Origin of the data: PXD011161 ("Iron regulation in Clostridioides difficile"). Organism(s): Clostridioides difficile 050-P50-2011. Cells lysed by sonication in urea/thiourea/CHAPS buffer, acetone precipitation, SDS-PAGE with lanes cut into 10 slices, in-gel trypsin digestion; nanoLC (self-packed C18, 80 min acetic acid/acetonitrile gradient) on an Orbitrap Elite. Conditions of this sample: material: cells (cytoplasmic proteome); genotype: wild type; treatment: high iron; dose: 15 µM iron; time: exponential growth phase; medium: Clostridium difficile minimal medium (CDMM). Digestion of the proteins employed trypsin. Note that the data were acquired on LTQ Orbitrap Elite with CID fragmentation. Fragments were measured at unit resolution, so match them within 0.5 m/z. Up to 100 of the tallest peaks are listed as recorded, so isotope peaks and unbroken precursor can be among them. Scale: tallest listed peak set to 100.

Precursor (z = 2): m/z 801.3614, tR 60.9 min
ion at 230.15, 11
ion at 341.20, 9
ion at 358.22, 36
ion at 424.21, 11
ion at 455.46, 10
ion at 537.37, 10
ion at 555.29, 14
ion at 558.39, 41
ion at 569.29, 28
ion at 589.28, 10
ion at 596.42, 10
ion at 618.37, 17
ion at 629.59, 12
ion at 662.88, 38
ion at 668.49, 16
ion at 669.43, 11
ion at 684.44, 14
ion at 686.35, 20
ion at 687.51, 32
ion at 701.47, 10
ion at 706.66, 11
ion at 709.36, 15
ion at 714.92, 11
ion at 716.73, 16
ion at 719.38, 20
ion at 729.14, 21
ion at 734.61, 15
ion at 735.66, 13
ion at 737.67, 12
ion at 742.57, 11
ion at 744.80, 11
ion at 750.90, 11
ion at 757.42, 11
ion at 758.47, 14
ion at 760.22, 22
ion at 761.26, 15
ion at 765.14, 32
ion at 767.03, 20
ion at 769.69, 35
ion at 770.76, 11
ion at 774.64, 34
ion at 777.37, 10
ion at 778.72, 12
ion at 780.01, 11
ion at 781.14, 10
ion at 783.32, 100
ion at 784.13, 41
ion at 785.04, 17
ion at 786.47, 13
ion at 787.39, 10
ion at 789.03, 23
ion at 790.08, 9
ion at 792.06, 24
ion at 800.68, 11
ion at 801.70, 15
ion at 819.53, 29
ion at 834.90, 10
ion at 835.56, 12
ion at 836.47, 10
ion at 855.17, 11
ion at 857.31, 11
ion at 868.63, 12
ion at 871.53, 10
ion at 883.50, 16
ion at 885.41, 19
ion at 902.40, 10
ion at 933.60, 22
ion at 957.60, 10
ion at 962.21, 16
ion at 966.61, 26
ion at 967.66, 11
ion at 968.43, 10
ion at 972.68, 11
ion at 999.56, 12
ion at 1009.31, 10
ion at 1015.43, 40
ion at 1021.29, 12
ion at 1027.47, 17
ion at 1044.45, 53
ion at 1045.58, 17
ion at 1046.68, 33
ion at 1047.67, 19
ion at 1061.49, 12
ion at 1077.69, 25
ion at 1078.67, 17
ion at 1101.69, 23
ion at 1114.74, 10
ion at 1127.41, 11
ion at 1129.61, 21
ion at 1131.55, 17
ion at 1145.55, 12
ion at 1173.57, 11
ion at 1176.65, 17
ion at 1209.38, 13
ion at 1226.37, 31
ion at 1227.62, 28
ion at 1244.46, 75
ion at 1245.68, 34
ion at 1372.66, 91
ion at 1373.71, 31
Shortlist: {"DLDEYM[Oxidation]NFSLKPN": "99%"}
PTMs: oxidation on M6
Calculated monoisotopic mass: 1600.7079 Da
Precursor error: +0.2 ppm
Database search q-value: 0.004
Taxon: Clostridioides difficile
Order not shown by the fragments: D1-L2, D3-E4, N7-F8, P12-N13
Peaks accounted for: 230.15 is y(2) | 341.20 is y(3)-17 | 358.22 is y(3) | 558.39 is y(5) | 618.37 is b(5)-18 | 687.51 is y(11)^2 | 783.32 is b(6) | 784.13 is b(6)+i | 819.53 is y(7) | 966.61 is y(8) | 967.66 is y(8)+i | 1044.45 is b(8) | 1045.58 is b(8)+i | 1129.61 is y(9) | 1131.55 is b(9) | 1244.46 is b(10) | 1372.66 is b(11)